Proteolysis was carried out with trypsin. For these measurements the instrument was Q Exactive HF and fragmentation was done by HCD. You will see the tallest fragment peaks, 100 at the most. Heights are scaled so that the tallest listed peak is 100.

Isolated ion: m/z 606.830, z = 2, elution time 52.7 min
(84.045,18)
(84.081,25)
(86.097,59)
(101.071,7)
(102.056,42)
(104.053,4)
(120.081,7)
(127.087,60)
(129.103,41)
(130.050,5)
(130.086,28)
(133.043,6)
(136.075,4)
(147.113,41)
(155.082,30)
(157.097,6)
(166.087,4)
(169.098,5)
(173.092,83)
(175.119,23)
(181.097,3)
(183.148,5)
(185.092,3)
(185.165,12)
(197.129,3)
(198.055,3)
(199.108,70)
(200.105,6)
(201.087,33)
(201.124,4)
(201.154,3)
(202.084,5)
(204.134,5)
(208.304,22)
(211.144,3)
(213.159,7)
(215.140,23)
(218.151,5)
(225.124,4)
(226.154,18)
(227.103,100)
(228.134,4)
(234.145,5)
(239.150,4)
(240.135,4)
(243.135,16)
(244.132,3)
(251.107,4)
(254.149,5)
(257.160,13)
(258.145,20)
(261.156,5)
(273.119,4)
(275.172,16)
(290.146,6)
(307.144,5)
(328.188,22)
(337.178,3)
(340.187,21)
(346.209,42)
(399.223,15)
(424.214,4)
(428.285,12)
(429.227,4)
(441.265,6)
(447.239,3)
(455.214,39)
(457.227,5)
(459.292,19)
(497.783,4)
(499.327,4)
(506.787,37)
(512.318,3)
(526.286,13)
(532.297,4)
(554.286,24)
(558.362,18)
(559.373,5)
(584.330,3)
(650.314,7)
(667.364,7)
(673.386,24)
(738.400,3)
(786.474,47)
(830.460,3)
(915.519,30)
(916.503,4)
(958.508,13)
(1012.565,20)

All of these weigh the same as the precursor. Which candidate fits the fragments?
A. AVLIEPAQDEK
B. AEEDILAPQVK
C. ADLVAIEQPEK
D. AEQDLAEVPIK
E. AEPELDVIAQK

Option E: AEPELDVIAQK.

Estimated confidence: confident
Annotation:
147.113 → y1
275.172 → y2
346.209 → y3
459.292 → y4
558.362 → y5
673.386 → y6
786.474 → y7
915.519 → y8
1012.565 → y9
506.787 → y9++
201.087 → b2
129.103 → y1-H2O
130.086 → y1-NH3
257.160 → y2-H2O
258.145 → y2-NH3
497.783 → y9-H2O++
173.092 → a2
328.188 → int LDV
340.187 → int PEL
399.223 → int DVIA
455.214 → int PELD
457.227 → int ELDV
554.286 → int PELDV
667.364 → int PELDVI
84.045 → Imm-E-H2O
84.081 → Imm-K-NH3
86.097 → Imm-L/I
101.071 → Imm-Q
102.056 → Imm-E